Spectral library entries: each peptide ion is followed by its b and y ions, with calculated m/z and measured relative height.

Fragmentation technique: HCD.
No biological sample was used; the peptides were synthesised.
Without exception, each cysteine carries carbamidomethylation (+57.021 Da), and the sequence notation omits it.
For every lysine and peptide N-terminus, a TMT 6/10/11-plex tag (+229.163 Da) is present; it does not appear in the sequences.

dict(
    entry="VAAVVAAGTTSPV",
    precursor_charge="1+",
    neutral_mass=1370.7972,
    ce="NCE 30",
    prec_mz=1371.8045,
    peakList=[(215.139,8.0,"y2+"),(302.171,2.0,"y3+"),(329.239,16.0,"b1+"),(400.276,18.0,"b2+"),(471.313,51.0,"b3+"),(570.381,96.0,"b4+"),(669.450,100.0,"b5+"),(740.487,90.0,"b6+"),(811.524,66.0,"b7+"),(868.545,30.0,"b8+"),(969.593,28.0,"b9+"),(1070.641,9.0,"b10+"),(1157.673,14.0,"b11+")]
)

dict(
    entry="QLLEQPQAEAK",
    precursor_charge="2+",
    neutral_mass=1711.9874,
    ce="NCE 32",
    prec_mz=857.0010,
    peakList=[(358.229,66.0,"b1+"),(376.276,31.0,"y1+"),(436.756,2.0,"y6++"),(447.313,40.0,"y2+"),(471.313,56.0,"b2+"),(576.355,18.0,"y3+"),(584.397,42.0,"b3+"),(647.393,19.0,"y4+"),(713.440,61.0,"b4+"),(775.451,6.0,"y5+"),(841.498,70.0,"b5+"),(872.504,100.0,"y6+"),(938.551,2.0,"b6+"),(1000.562,16.0,"y7+"),(1066.609,6.0,"b7+"),(1129.605,18.0,"y8+"),(1137.646,4.0,"b8+"),(1242.689,12.0,"y9+"),(1266.689,7.0,"b9+"),(1337.726,4.0,"b10+"),(1355.773,11.0,"y10+")]
)

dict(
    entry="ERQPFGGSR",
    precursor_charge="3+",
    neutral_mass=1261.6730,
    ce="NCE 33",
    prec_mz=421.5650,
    peakList=[(175.119,44.2,"y1+"),(258.161,74.4,"b2++"),(310.661,27.9,"y6++"),(319.172,11.6,"y3+"),(322.190,32.6,"b3++"),(359.213,11.6,"b1+"),(370.716,4.7,"b4++"),(376.194,100.0,"y4+"),(444.250,9.3,"b5++"),(452.741,16.3,"y8++"),(472.761,4.7,"b6++"),(501.272,20.9,"b7++"),(515.314,30.2,"b2+"),(523.262,39.5,"y5+"),(544.788,37.2,"b8++"),(620.315,72.1,"y6+"),(748.374,11.6,"y7+")]
)

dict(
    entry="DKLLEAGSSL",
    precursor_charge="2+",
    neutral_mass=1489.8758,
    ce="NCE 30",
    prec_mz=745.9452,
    peakList=[(132.102,4.0,"y1+"),(219.134,17.0,"y2+"),(306.166,3.0,"y3+"),(345.197,30.0,"b1+"),(363.187,2.0,"y4+"),(434.225,5.0,"y5+"),(529.337,100.0,"b5++"),(563.267,2.0,"y6+"),(564.855,67.0,"b6++"),(593.366,62.0,"b7++"),(636.882,84.0,"b8++"),(680.398,58.0,"b9++"),(702.455,3.0,"b2+"),(815.539,4.0,"b3+"),(928.623,4.0,"b4+"),(1057.666,6.0,"b5+"),(1128.703,3.0,"b6+"),(1146.693,5.0,"y9+"),(1185.724,3.0,"b7+"),(1272.756,1.0,"b8+")]
)

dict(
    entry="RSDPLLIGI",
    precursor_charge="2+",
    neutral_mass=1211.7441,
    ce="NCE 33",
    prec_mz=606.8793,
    peakList=[(132.102,4.0,"y1+"),(189.123,12.0,"y2+"),(302.207,10.0,"y3+"),(343.195,2.0,"b4++"),(386.271,1.0,"b1+"),(399.737,22.0,"b5++"),(415.292,2.0,"y4+"),(456.279,100.0,"b6++"),(512.821,79.0,"b7++"),(541.332,38.0,"b8++"),(588.330,59.0,"b3+"),(625.428,16.0,"y6+"),(798.467,11.0,"b5+"),(911.551,32.0,"b6+"),(1024.635,6.0,"b7+"),(1081.657,3.0,"b8+")]
)

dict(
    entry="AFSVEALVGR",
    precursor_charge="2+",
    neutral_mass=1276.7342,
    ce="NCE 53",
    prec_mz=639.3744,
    peakList=[(175.119,100.0,"y1+"),(232.140,33.0,"y2+"),(301.207,92.0,"b1+"),(331.209,17.0,"y3+"),(444.293,8.0,"y4+"),(448.276,45.0,"b2+"),(515.330,21.0,"y5+"),(535.308,83.0,"b3+"),(634.376,42.0,"b4+"),(644.373,3.0,"y6+"),(743.441,2.0,"y7+"),(763.419,58.0,"b5+"),(830.473,3.0,"y8+"),(834.456,12.0,"b6+"),(977.541,1.0,"y9+")]
)